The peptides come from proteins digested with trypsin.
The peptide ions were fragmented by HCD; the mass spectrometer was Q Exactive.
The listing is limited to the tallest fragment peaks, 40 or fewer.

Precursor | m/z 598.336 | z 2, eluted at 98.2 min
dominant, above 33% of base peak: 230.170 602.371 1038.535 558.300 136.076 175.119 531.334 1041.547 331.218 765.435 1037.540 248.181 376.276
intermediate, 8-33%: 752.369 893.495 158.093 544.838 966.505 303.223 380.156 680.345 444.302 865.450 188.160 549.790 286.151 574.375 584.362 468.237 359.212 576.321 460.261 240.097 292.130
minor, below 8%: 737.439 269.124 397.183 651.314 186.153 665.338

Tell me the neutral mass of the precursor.
Multiplying (m/z − 1.00728) by 2 gives a neutral mass of 1194.657 Da.

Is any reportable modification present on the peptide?
Yes. On the peptide: a TMT 6/10/11-plex tag on the N-terminus.

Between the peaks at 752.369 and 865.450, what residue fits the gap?
It works out to 113.081, which fits leucine or isoleucine (L/I) (residue mass 113.084).

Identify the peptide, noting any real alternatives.
[TMT6plex]-TLSAYQQR [99%]

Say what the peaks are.
175.119: y1 | 665.338: y5 | 752.369: y6 | 865.450: y7 | 331.218: b1 | 444.302: b2 | 531.334: b3 | 602.371: b4 | 765.435: b5 | 893.495: b6 | 158.093: y1-NH3 | 286.151: y2-NH3 | 584.362: b4-H2O | 303.223: a1 | 574.375: a4 | 737.439: a5 | 292.130: int(YQ) | 136.076: immonium Y | 230.170: tag ion